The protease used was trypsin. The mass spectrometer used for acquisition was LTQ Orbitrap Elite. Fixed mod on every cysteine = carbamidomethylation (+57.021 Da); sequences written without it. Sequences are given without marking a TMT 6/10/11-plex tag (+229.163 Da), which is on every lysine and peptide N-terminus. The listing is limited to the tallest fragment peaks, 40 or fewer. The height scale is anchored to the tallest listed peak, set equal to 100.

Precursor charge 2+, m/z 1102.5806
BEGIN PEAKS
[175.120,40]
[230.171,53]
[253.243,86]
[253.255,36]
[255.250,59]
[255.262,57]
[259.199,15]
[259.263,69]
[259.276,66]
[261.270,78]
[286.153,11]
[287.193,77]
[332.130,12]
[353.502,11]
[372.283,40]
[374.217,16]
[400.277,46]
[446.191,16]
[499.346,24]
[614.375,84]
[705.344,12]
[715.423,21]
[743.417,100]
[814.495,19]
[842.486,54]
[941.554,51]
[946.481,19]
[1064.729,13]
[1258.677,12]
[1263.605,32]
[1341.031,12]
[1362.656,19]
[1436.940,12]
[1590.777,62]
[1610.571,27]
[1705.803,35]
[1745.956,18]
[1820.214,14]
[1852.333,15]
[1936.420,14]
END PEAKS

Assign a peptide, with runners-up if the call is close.
GLVDEVVTSEQIMEAAQR
Posterior probability: 0.99

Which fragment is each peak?
175.120 (y1), 374.217 (y3), 705.344 (y6), 946.481 (y8), 1263.605 (y11), 1590.777 (y14), 1705.803 (y15), 287.193 (b1), 400.277 (b2), 499.346 (b3), 614.375 (b4), 743.417 (b5), 842.486 (b6), 941.554 (b7), 1258.677 (b10), 286.153 (y2-NH3), 259.199 (a1), 372.283 (a2), 715.423 (a5), 814.495 (a6), 332.130 (int. MEA), 446.191 (int. TSEQ), 230.171 (cleaved tag)

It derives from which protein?
Enoyl-CoA delta isomerase 1, mitochondrial (MGAL_10B027626, A0A8B6DKX6), residues 199 to 216.

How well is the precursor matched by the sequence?
Since the calculated m/z is 1102.5751, the error works out to +4.9 ppm.

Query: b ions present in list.
b1, b2, b3, b4, b5, b6, b7 and b10.